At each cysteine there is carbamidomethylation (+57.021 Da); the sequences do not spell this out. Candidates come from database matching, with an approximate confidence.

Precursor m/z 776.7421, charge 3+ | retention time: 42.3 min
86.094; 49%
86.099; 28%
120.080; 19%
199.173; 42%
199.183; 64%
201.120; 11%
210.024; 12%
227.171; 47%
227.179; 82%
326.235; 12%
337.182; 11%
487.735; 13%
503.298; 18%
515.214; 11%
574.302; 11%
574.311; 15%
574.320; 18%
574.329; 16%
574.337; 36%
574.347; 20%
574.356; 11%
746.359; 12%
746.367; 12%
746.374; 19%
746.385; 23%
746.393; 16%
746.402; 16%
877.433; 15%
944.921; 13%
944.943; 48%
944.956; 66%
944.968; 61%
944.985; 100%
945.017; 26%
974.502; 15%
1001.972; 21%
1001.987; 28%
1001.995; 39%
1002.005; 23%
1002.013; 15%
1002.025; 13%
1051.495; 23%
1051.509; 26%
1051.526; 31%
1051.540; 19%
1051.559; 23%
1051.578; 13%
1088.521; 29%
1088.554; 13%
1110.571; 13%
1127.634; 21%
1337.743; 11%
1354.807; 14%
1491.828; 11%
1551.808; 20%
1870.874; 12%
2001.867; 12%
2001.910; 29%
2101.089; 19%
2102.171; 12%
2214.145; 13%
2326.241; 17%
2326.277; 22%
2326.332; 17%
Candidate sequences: {"LLVNPTGRFEIGGPMGDAGLTGR": "90%"}
PTMs: none | Monoisotopic mass: 2327.2056 Da | Precursor error: -0.5 ppm | Backbone bonds with an ion: 10 of 22 | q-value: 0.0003 | Order not fixed by the main ion series: P5-E10, G16-D17, G19-R23
Labelled peaks: 86.094 (imm(L/I)), 120.080 (imm(F)), 199.183 (a2), 227.179 (b2), 487.735 (y10²⁺), 503.298 (y5), 574.329 (y6), 746.374 (y8), 877.433 (y9), 944.968 (y19²⁺), 1001.995 (y20²⁺), 1051.526 (y21²⁺), 1088.521 (y12), 1127.634 (b10), 1337.743 (b13-NH3)

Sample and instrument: Sample source (organism): Streptomyces globisporus. Recorded for this sample: strain: M1 (rhizosphere isolate); material: mycelium (intracellular proteins); time: 3 days; extract: tryptic/Lys-C peptides of TCA-precipitated protein. Proteins were subjected to digestion with trypsin. The peptides were measured on TripleTOF 5600.